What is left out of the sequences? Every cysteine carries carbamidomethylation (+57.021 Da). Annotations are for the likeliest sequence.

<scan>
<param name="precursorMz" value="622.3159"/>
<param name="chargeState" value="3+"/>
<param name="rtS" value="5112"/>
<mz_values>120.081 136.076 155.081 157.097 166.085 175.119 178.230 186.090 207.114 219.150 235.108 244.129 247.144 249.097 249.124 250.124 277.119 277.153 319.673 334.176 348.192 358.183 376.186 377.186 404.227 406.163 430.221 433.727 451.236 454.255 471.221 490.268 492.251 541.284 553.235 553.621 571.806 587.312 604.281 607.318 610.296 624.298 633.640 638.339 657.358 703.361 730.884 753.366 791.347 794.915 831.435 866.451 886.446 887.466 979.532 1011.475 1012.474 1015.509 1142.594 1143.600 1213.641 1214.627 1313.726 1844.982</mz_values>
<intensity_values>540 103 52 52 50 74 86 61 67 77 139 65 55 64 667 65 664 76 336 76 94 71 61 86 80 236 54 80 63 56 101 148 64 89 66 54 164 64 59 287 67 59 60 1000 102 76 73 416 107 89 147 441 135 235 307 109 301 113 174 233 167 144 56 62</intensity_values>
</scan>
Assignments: 175.119: y(1) +R, 404.227: y(3) +TQ, 541.284: y(4) +H, 638.339: y(5) +P, 319.673: y(5)++, 753.366: y(6) +D, 377.186: y(6)++, 866.451: y(7) +I, 433.727: y(7)++, 979.532: y(8) +L, 490.268: y(8)++, 1142.594: y(9) +Y, 571.806: y(9)++, 1213.641: y(10) +A, 607.318: y(10)++, 794.915: y(13)++ +EFV, 277.119: b(2) +FE, 406.163: b(3) +E, 553.235: b(4) +F, 249.124: a(2), 207.114: int. AY-CO, 219.150: int. FV-CO, 235.108: int. AY, 247.144: int. FV, 277.153: int. YL, 334.176: int. VAY, 348.192: int. AYL, 376.186: int. EFV, 120.081: imm F, 136.076: imm Y, 1143.600: y(9) isotope
Candidate sequences:
#1 FEEFVAYLIDPHTQR 99%
Chemical formula: C87H125N21O25; Monoisotopic mass: 1863.9155 Da; Matched intensity: 71%; Bonds covered: 12 of 14; Protein's organism: Mus musculus; Order taken from the database: F1-E2, T13-Q14

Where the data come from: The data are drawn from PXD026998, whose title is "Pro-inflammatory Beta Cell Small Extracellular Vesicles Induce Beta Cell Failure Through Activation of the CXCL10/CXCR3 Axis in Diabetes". Organism of origin: Mus musculus. Sample details: strain: MIN6; material: small extracellular vesicles from beta cells. The digestion used trypsin. Spectra were acquired by HCD fragmentation; the instrument was Orbitrap Fusion Lumos.